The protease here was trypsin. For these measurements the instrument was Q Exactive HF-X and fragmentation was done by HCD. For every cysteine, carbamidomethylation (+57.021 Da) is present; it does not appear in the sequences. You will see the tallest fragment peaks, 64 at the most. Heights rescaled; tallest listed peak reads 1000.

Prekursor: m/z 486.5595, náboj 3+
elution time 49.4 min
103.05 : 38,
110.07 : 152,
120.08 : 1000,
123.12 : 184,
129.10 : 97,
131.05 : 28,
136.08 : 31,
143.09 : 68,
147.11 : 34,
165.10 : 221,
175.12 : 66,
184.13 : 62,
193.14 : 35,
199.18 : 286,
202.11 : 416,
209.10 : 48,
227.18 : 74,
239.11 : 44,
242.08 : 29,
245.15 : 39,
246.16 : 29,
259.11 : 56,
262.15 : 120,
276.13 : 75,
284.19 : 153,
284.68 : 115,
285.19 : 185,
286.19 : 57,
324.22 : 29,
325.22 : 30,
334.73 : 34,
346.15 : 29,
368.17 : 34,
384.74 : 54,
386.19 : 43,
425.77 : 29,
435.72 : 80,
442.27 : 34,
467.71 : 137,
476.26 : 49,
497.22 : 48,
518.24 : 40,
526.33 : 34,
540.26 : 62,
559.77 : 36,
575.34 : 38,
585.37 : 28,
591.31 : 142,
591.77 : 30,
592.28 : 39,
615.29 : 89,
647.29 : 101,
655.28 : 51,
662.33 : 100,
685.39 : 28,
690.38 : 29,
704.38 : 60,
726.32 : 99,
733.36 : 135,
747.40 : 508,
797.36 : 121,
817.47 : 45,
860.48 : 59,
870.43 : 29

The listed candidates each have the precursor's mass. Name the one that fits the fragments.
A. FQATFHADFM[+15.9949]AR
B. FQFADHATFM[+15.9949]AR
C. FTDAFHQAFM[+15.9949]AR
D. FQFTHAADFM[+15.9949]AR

D, peptide FQFTHAADFM[+15.9949]AR. b and y ions matched: 7 for A, 6 for B, 3 for C and 10 for D.

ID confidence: 0.99
What each peak is:
110.07 imm H
120.08 imm F
175.12 y1
246.16 y2
259.11 b2-NH3
276.13 b2
368.17 FTH-H2O internal
386.19 FTH internal
435.72 y8-CH4SO^2
467.71 y8^2
476.26 y4-CH4SO
518.24 y9^2
540.26 y4
559.77 y10-CH4SO^2
591.77 y10^2
647.29 y11-NH3^2
655.28 y5
662.33 y6-CH4SO
726.32 y6
733.36 y7-CH4SO
797.36 y7